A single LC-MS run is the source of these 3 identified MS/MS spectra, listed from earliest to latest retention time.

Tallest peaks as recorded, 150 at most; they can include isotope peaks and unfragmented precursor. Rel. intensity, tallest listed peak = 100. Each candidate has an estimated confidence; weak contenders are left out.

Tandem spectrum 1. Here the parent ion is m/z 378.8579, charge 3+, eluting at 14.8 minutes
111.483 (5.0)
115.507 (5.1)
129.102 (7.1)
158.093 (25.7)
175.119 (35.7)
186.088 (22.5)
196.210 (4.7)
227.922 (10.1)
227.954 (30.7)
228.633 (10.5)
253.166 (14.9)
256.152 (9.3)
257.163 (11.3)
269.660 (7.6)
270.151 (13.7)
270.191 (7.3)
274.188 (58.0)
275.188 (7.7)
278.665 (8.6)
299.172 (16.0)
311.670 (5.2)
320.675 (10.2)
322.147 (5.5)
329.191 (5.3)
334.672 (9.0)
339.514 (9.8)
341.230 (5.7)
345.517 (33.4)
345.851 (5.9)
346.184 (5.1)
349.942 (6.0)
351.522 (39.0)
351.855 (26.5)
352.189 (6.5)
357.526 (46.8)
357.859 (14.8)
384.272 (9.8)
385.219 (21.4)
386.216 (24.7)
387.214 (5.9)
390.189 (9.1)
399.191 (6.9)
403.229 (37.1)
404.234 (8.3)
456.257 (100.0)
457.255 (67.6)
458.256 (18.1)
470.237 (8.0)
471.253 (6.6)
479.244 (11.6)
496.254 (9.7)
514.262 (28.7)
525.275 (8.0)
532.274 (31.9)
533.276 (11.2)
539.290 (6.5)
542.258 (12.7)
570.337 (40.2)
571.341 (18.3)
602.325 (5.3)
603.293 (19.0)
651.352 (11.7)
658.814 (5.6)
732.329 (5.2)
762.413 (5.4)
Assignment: LRADM[Oxidation]EEVR
Confidence: 0.99
Assigned peaks: 456.257 b4, 274.188 y2, 357.526 precursor-CH4SO 3+, 403.229 y3, 175.119 y1, 532.274 y4, 514.262 y4-H2O, 158.093 y1-NH3, 385.219 y3-H2O, 603.293 b5, 253.166 b2-NH3, 357.859 precursor-CH4SO 3+ 13C, 257.163 y2-NH3, 533.276 y4 13C, 228.633 b4 2+, 404.234 y3 13C, 275.188 y2 13C, 270.191 b2, 341.230 b3, 732.329 b6
Another precursor seems to contribute: NALAGPGR, 2+, precursor 378.21. Ions: 186.088 b2, 299.172 b3, 329.191 y3, 386.216 y4, 457.255 y5, 570.337 y6

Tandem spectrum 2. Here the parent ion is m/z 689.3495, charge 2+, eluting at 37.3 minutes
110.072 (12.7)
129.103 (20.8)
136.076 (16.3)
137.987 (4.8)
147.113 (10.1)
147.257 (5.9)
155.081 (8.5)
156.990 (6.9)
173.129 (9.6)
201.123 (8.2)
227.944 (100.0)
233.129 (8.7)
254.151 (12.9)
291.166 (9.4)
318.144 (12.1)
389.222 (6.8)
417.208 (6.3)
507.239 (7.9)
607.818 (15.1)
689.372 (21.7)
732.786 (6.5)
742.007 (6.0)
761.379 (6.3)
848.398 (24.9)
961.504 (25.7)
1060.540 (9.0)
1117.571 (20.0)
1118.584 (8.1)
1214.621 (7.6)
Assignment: YPGVLSEVQEEK
Confidence: 0.99
Assigned peaks: 848.398 y7, 129.103 y1-H2O, 1117.571 y10, 136.076 immonium Y, 607.818 y11 2+, 254.151 int PGV, 318.144 b3, 147.113 y1, 1060.540 y9, 233.129 a2, 1214.621 y11, 761.379 y6, 417.208 b4

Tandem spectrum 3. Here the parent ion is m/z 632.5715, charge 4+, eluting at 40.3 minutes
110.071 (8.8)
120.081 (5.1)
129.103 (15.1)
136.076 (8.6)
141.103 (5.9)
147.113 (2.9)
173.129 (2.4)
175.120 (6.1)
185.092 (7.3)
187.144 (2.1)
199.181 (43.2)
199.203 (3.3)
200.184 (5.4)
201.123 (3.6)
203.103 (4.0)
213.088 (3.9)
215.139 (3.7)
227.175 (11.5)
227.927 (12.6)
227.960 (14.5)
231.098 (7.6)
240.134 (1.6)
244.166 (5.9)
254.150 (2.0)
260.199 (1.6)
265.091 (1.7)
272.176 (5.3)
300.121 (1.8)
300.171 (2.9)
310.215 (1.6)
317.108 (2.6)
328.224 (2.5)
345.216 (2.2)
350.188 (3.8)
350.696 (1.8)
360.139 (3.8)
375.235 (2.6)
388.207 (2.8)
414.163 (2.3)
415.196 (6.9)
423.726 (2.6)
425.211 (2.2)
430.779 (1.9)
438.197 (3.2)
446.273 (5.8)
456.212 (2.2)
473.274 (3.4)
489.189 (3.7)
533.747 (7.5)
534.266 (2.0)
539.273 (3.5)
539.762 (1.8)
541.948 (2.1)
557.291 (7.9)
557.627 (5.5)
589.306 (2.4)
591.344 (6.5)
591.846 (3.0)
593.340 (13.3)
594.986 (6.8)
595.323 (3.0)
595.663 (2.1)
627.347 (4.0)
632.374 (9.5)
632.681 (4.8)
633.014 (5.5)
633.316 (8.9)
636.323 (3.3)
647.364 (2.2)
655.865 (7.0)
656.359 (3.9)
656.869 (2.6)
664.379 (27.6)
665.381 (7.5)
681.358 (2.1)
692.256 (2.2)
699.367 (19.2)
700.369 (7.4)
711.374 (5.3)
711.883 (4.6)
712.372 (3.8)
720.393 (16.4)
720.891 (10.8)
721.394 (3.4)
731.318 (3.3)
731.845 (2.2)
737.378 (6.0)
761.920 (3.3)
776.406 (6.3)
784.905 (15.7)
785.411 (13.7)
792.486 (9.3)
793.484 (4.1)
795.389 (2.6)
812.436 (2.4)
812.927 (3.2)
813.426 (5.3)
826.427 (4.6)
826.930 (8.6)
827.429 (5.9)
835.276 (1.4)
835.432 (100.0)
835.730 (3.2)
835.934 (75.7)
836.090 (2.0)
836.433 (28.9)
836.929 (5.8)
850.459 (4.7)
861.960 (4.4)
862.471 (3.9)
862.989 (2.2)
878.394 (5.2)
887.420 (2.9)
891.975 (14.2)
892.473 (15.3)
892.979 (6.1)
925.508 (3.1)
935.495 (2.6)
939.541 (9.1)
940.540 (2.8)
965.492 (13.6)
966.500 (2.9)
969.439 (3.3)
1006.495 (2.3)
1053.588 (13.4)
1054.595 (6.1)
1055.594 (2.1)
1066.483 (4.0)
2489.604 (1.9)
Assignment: DPSNDYLVTSHIHLHVPEGATPK
Confidence: 0.90
Assigned peaks: 699.367 y7, 129.103 y1-H2O, 110.071 immonium H, 136.076 immonium Y, 700.369 y7 13C, 185.092 a2, 244.166 y2, 861.960 y16 2+, 213.088 b2, 350.188 y7 2+, 473.274 y5, 761.920 y14 2+, 147.113 y1, 935.495 y9, 812.436 y15 2+, 414.163 b4, 731.845 b13-NH3 2+, 345.216 y3, 692.256 b6, 681.358 y7-H2O, 300.121 b3
Another precursor seems to contribute: IITEEEKNFKAFASLR, 3+, precursor 632.68. Ions: 175.120 y1, 227.175 b2, 328.224 b3, 375.235 y3, 446.273 y4, 593.340 y5, 664.379 y6, 939.541 y8, 1053.588 y9

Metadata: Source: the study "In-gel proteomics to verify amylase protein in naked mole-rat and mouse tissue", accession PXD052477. Organisms in this study: Mus musculus and Heterocephalus glaber. The sample: extract: in-gel tryptic digest. Proteins were cut into peptides with trypsin. How were the spectra acquired? On Orbitrap Exploris 480, using HCD.